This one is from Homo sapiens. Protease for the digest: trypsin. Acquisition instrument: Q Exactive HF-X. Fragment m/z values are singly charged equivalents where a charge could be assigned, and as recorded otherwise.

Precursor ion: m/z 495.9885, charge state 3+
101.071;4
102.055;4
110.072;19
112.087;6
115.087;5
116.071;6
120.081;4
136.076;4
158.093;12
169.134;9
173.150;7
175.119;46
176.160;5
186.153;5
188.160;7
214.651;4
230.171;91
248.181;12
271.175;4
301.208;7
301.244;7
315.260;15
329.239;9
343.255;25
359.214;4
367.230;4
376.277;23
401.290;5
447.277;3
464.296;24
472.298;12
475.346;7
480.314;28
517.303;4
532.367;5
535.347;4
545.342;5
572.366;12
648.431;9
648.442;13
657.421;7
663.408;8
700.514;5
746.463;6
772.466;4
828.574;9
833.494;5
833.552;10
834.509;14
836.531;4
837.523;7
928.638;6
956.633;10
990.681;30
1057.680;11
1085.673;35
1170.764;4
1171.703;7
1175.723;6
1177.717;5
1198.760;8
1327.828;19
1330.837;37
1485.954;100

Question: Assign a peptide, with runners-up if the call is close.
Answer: [+229.1629]-LK[+229.1629]QQELLR, 99%

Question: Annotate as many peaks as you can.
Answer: [(101.071, "imm(Q)"), (102.055, "imm(E)"), (112.087, "imm(R-NH3)"), (158.093, "y1-NH3"), (175.119, "y1"), (230.171, "cleaved tag"), (271.175, "y2-NH3"), (315.260, "a1"), (343.255, "b1"), (401.290, "y3"), (700.514, "b2"), (828.574, "b3"), (928.638, "a4"), (956.633, "b4"), (1057.680, "a5"), (1085.673, "b5"), (1170.764, "a6"), (1198.760, "b6"), (1485.954, "prec")]

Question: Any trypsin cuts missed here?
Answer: n = 1; after K2.

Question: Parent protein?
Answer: Transcriptional coactivator YAP1 (YAP1, P46937), residues 320 to 327.

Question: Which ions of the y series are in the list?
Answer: y1 and y3.

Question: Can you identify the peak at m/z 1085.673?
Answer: The ion observed at m/z 1085.673 is b5. It represents the first 5 residues (LKQQE), charge 1+.